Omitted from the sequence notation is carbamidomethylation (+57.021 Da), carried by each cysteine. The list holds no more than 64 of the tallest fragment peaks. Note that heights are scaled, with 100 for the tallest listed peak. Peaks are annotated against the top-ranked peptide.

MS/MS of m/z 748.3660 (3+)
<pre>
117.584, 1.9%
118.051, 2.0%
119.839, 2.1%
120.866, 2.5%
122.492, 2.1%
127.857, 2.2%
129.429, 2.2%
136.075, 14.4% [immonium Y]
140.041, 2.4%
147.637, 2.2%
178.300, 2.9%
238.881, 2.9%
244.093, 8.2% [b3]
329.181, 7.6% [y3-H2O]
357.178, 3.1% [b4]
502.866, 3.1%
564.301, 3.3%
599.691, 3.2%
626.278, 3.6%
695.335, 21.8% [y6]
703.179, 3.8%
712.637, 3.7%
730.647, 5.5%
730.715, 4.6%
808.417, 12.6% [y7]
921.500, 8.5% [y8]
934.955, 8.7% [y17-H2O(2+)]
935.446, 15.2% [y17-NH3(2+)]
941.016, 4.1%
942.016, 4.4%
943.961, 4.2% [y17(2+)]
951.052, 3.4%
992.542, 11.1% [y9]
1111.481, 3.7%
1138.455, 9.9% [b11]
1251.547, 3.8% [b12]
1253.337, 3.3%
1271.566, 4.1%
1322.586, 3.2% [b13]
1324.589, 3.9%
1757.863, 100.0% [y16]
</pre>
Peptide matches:
#1 DAGIEPGPDTYLALLNAYAEK plus a sodium ion in place of a proton (+21.982 Da), site not determined | 0.40
#2 another sequence or form | 0.60
Observed mass: 2242.076 Da

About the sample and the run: Species: Homo sapiens. Affinity purification-mass spectrometry of Twin-Strep-tagged PD-1 expressed in Jurkat T cells to define the PD-1 interactome after contact with Raji B cells, with or without PD-L1 and the superantigen SEE. Cells were lysed before or 2 and 5 min after contact, with untagged PD-1 Jurkat cells as specificity controls, in three biological replicates. The runs here are peak lists from data-dependent runs used for spectral library building. Conditions of this sample: strain: Jurkat T cells with Raji B cells; material: cell lysate; extract: Strep-Tactin affinity purification of PD-1 complexes. The proteins were cleaved with trypsin. The data come from Orbitrap Fusion Lumos. Charge deconvolution was applied to those fragments whose charge was readable.